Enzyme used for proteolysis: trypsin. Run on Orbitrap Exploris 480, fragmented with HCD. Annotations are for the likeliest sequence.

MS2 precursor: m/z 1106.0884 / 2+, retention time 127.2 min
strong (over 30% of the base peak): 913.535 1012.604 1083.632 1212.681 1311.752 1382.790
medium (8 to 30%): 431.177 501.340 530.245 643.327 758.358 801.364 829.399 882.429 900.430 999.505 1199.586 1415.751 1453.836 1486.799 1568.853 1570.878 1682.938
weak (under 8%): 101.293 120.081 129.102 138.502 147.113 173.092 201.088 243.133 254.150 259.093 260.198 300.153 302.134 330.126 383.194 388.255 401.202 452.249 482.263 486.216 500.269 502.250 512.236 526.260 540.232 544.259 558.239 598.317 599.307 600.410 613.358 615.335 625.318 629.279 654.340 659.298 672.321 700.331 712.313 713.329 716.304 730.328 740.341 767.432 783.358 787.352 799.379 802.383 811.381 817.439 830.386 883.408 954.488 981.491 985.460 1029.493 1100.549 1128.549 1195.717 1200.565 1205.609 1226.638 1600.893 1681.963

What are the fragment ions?
y1 +K at 147.113, y2 +L at 260.198, y4 +GA at 388.255, y5 +L at 501.340, y6 +V at 600.410, y9 +PSE at 913.535, y10 +V at 1012.604, y11 +A at 1083.632, y12 +E at 1212.681, y13 +V at 1311.752, y14 +A at 1382.790, y15 +A at 1453.836, y16 +D at 1568.853, b4 at 401.202, b5 +E at 530.245, b6 +I at 643.327, b7 +D at 758.358, b8 +A at 829.399, b9 +A at 900.430, b10 +V at 999.505, b11 +E at 1128.549, b12 +A at 1199.586, y1-H2O at 129.102, b3-H2O at 254.150, b4-H2O at 383.194, b5-H2O at 512.236, b6-H2O at 625.318, b7-H2O at 740.341, b8-H2O at 811.381, b9-H2O at 882.429, b10-H2O at 981.491, a5 at 502.250, a6 at 615.335, a11 at 1100.549, int. TA at 173.092, int. AE at 201.088, int. EI at 243.133, int. EE at 259.093, int. IDA at 300.153, int. TAE at 302.134, int. TAEE at 431.177

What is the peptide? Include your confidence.
1. VTAEEIDAAVEAVPSEVLGALK - almost certain, 99%